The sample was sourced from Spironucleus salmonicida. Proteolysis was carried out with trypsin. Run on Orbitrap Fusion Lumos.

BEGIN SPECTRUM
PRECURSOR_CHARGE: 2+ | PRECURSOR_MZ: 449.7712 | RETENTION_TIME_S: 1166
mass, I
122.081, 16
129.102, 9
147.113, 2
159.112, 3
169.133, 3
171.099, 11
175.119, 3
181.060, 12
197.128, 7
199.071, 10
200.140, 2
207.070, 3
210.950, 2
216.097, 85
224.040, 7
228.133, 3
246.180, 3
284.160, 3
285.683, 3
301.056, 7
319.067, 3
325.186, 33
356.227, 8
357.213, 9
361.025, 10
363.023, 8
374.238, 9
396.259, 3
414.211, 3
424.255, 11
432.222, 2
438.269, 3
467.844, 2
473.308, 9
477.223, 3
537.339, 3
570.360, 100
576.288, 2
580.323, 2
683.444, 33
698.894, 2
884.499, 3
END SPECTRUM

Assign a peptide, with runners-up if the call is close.
* SQIPVQVK, probability 0.99

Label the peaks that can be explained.
y_1-H2O	129.102
y_1	147.113
internal PV-CO	169.133
internal PV	197.128
b_2-NH3	199.071
internal VQ-CO	200.140
b_2	216.097
internal VQ	228.133
y_2	246.180
y_5^2	285.683
internal PVQ	325.186
y_3-H2O	356.227
y_3-NH3	357.213
y_3	374.238
internal PVQV	424.255
internal QIPV	438.269
y_4	473.308
y_5	570.360
y_6	683.444

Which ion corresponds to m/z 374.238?
m/z 374.238 is identified as y_3, representing the last 3 residues (QVK), charge 1+.

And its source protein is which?
Uncharacterized protein (SS50377_27522, A0A9P8RW85), residues 957 to 964 (shared; other genes: 1).

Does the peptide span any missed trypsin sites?
No missed sites.

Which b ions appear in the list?
b2.